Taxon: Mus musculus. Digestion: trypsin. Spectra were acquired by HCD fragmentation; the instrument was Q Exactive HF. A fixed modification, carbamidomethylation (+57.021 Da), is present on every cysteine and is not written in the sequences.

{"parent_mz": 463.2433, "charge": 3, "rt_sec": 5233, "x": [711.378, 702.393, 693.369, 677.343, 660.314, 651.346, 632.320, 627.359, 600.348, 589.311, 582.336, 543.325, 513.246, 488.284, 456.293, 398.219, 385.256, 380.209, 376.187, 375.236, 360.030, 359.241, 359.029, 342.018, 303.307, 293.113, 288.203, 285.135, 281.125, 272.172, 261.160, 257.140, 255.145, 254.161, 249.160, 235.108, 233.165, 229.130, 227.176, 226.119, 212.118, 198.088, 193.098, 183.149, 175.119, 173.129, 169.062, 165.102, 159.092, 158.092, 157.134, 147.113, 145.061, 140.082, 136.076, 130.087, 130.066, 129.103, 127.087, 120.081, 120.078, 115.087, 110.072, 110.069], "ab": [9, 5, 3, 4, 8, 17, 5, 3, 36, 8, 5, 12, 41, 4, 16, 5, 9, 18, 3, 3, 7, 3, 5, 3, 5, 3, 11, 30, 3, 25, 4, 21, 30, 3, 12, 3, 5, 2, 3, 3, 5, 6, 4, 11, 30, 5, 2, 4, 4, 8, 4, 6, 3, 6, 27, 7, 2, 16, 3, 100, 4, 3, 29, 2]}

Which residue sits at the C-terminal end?
Arginine [R].

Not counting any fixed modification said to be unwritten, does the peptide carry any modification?
No modifications to list.

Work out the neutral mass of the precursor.
1386.708 Da, where the mass equals 3 times (m/z − 1.00728).

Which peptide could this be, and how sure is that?
1) HFLDFQGSAIPR (prob. 99%)

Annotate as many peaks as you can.
120.081: imm F
513.246: b_4
600.348: y_6
255.145: y_2-NH3
285.135: b_2
175.119: y_1
110.072: imm H
272.172: y_2
257.140: a_2
380.209: b_3-H2O
456.293: y_4
543.325: y_5
711.378: y_7-NH3
385.256: y_3
158.092: y_1-NH3
660.314: b_5
233.165: FL-CO internal
398.219: b_3
632.320: a_5
582.336: y_6-H2O
261.160: FL internal
376.187: FLD internal
254.161: y_2-H2O
145.061: GS internal

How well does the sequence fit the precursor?
Computed m/z 463.2421, giving +2.6 ppm error.

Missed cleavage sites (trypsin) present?
The peptide contains none.

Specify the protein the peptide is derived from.
Prostaglandin reductase-3 (Ptgr3, Q8BGC4), residues 20 to 31.

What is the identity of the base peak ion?
The ion imm F accounts for m/z 120.081: the immonium ion of phenylalanine.